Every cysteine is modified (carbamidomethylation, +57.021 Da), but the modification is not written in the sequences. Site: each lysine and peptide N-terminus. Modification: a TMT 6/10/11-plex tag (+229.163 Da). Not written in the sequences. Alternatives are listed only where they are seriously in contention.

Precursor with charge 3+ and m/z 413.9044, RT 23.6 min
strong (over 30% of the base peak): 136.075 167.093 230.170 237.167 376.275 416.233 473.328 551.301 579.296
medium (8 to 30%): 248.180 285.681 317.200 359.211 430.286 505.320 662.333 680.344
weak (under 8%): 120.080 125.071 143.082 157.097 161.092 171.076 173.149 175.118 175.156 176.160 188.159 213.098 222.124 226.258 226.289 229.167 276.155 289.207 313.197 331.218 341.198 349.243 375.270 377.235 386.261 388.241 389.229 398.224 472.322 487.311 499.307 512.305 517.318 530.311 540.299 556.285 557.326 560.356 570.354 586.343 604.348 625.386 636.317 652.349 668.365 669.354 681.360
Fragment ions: 376.275 is y(1) +K, 473.328 is y(2) +P, 237.167 is y(2)²⁺, 560.356 is y(3) +S, 359.211 is b(1) +E, 416.233 is b(2) +G, 579.296 is b(3) +Y, 680.344 is b(4) +T, 398.224 is b(2)-H2O, 662.333 is b(4)-H2O, 331.218 is a(1), 388.241 is a(2), 551.301 is a(3), 652.349 is a(4), 136.075 is imm Y, 230.170 is intact tag
Potential peptides:
1. EGYTSPK - 0.99
Modified residues: only the fixed ones
Calculated mass: 1238.6912 Da
Precursor mass error: +0.1 ppm
Bonds covered: 6 of 6
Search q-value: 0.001
Taxon: Homo sapiens
Precursor neutral mass: 1238.691 Da

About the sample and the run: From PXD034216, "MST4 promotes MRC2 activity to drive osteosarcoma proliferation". Species: Homo sapiens. Experimental condition: strain: SaOS-2; material: osteosarcoma cells; tmt mix: MST4 overexpression and empty vector control, three replicates each. Proteins were digested with trypsin. Fragmentation was carried out by HCD, with Orbitrap Fusion as the instrument.